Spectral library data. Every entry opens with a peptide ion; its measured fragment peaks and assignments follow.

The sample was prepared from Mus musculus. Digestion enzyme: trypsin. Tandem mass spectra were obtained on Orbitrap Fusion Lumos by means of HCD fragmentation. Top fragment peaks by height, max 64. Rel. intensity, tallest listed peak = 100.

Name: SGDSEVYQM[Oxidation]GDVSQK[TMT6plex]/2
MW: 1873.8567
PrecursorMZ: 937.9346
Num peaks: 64
136.0755 21 Imm-Y
145.0605 10 b(2)
178.2037 19
189.0867 7 internal SE-CO
199.0711 14 internal SE-H2O
203.0661 7 internal DS
217.0817 30 internal SE
230.1699 44 whole tag
242.0769 8 b(3)-H2O
245.0764 7
260.0875 35 b(3)
292.1290 14 internal YQ
298.1395 6 internal SEV-H2O
314.0981 7
314.1345 9
316.1501 10 internal SEV
320.0908 6 internal M[Oxidation]GD
321.1078 6
329.1090 17 b(4)-H2O
344.1087 8
347.1196 15 b(4)
371.1195 11
376.2755 63 y(1)
413.1306 7
431.1223 10
431.1413 6
440.1412 22
458.1516 41 b(5)-H2O
476.1623 26 b(5)
487.3076 6 y(2)-NH3
504.3342 35 y(2)
528.2881 6
530.2093 7
539.2095 6
557.2199 16 b(6)-H2O
575.2305 12 b(6)
591.3661 100 y(3)
690.4343 63 y(4)
805.4608 16 y(5)
862.4823 71 y(6)
874.4622 15
918.4959 11
921.5234 10
945.5190 59 y(7)-CH4SO
989.5283 9
1009.5176 15 y(7)
1010.5203 21
1055.5645 6
1056.5564 31
1057.5535 36
1073.5773 25 y(8)-CH4SO
1074.5806 37
1120.5535 7 y(8)-NH3
1121.5537 8 y(8)-NH3 iso1
1137.5771 6 y(8)
1138.5782 9
1201.6038 6
1202.6058 11
1219.6301 6
1236.6417 40 y(9)-CH4SO
1237.6436 86
1300.6422 10 y(9)
1301.6425 18
1336.7120 15
Estimated confidence: 99%

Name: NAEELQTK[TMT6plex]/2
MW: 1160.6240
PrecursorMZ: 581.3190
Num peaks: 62
141.0655 2
158.0922 3 a(2)
169.0605 1 b(2)-NH3
175.1191 1
175.1560 1
178.1978 4
178.2043 15
186.0869 4 b(2)
201.0869 1
223.1549 3
230.1699 13 whole tag
241.0815 2
242.1492 1
251.1500 3
259.0924 1
280.0927 1
298.1031 1 b(3)-NH3
315.1295 3 b(3)
338.7716 1
372.2448 1
376.2756 13 y(1)
386.2594 2
414.2553 1
443.2826 2
444.1722 1 b(4)
447.3135 2
457.4676 1
477.3232 9 y(2)
489.3134 3
491.3022 2
492.3065 2
514.3184 1
518.3497 9
558.3444 1
572.3422 100
587.3717 2 y(3)-H2O
588.3541 4 y(3)-NH3
605.3818 9 y(3)
626.3344 13
673.4065 2
697.3698 1
718.4663 4 y(4)
730.4302 1
740.4118 1
768.4088 3
786.4195 1
822.0957 1
847.5087 4 y(5)
896.5031 1
911.4946 8
914.5166 2
932.5546 1
967.5410 7
968.5377 11
970.5504 5
971.5447 9
976.5497 2 y(6)
985.5532 3
986.5506 5
988.5611 3
989.5570 5
1004.5950 3
Estimated confidence: 99%